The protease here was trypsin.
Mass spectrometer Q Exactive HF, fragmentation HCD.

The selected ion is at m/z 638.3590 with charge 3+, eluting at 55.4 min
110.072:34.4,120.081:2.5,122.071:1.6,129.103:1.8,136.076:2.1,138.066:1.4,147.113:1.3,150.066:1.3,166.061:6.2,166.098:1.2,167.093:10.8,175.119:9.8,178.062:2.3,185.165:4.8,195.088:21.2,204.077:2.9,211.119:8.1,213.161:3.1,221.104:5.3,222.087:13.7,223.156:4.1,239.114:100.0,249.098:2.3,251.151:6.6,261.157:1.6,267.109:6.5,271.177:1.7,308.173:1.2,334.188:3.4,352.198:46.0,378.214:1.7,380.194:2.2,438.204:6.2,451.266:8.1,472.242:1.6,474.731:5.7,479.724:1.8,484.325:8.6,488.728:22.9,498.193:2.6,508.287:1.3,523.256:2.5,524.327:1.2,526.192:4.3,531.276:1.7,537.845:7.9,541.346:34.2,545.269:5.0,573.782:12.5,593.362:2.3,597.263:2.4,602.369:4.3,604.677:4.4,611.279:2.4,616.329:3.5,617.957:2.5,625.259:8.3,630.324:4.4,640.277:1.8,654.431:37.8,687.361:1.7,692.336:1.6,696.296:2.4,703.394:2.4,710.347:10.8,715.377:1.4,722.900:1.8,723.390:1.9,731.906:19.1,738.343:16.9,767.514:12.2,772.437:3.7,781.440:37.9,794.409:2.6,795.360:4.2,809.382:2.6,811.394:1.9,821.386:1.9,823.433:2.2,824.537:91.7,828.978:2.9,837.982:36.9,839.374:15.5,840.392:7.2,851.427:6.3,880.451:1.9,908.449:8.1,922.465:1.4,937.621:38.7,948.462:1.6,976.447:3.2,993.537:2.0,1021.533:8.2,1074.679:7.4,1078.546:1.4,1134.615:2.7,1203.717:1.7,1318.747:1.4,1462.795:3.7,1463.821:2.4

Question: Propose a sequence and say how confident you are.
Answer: {"THIVGSDEHLGILGPVIR": "very strong, 99%"}

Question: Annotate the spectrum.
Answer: 239.114 = b2; 824.537 = y8; 352.198 = b3; 937.621 = y9; 781.440 = y15(2+); 654.431 = y6; 837.982 = y16(2+); 110.072 = imm(H); 541.346 = y5; 488.728 = b9(2+); 731.906 = y14(2+); 573.782 = b11(2+); 767.514 = y7; 710.347 = b7; 175.119 = y1; 484.325 = y4; 211.119 = a2; 451.266 = b4; 537.845 = y10(2+); 1074.679 = y10; 251.151 = internal HI; 267.109 = internal EH; 221.104 = b2-H2O; 545.269 = b10(2+); 185.165 = internal IV-CO; 604.677 = y17(3+); 630.324 = b12(2+); 602.369 = y11(2+); 223.156 = internal HI-CO; 1462.795 = y14; 772.437 = y15-H2O(2+); 334.188 = b3-H2O; 976.447 = b9; 213.161 = internal IV; 828.978 = y16-H2O(2+); 703.394 = y13(2+); 593.362 = y11-H2O(2+); 249.098 = internal EH-H2O; 380.194 = internal EHL; 723.390 = y14-NH3(2+); 821.386 = b8-H2O; 722.900 = y14-H2O(2+); 479.724 = b9-H2O(2+); 271.177 = y5(2+); 1203.717 = y11; 692.336 = b7-H2O; 1318.747 = y12; 715.377 = b14(2+); 508.287 = b5; 308.173 = internal HLG